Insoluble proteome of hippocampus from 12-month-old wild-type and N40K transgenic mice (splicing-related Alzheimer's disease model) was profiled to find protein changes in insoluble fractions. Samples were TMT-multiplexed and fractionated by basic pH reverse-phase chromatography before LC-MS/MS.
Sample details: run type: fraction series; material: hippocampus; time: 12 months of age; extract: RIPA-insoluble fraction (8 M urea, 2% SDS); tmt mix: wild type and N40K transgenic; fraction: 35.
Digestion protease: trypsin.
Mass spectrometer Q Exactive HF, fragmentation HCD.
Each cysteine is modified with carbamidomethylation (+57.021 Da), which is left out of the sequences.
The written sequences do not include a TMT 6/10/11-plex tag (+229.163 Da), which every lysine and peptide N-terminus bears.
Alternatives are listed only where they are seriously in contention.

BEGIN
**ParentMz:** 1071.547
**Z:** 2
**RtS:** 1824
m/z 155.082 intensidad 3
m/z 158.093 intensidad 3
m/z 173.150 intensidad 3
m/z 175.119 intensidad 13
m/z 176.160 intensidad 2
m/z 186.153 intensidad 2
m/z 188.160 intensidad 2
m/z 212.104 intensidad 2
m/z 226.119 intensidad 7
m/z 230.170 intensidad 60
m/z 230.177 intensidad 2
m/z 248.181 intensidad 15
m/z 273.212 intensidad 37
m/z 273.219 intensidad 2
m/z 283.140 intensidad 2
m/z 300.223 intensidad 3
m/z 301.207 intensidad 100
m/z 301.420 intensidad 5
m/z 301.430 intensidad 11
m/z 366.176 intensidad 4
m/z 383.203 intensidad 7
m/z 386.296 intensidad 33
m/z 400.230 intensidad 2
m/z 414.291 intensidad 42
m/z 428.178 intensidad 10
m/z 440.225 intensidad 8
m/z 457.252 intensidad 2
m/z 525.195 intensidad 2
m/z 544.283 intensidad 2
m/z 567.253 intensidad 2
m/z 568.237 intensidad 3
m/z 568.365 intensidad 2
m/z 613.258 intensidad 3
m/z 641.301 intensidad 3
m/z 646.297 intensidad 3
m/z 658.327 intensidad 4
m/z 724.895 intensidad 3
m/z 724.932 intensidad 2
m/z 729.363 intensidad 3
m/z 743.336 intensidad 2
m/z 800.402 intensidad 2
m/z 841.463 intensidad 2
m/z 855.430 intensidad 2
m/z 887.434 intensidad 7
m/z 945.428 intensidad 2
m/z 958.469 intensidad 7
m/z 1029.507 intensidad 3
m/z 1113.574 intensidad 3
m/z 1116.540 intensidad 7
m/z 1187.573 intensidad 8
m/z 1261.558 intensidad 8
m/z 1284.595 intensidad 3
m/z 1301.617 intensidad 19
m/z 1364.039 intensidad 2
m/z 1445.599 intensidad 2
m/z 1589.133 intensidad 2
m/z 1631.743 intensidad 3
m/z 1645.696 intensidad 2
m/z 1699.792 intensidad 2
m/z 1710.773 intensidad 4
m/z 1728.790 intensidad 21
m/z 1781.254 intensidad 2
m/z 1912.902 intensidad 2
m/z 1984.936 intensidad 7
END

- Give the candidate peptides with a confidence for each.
  ALPGGTDNASAASAAGGSGPQR
How sure: 99%

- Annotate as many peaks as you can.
  301.207 = b1, 230.170 = intact tag, 414.291 = b2, 273.212 = a1, 386.296 = a2, 1728.790 = y20, 1301.617 = y15, 175.119 = y1, 428.178 = int PGGTD, 440.225 = y4-NH3, 1187.573 = y14, 226.119 = int PQ, 958.469 = y11, 383.203 = y3-NH3, 887.434 = y10, 1116.540 = y13, 658.327 = y7, 1710.773 = y20-H2O, 729.363 = y8, 155.082 = int PG, 158.093 = y1-NH3, 641.301 = y7-NH3, 1029.507 = y12, 1284.595 = y15-NH3, 1113.574 = b10, 1631.743 = y19, 841.463 = b7, 800.402 = y9, 283.140 = int GPQ, 544.283 = y5, 568.365 = b4, 212.104 = int PGG, 400.230 = y3, 457.252 = y4

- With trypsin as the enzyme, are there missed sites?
  None.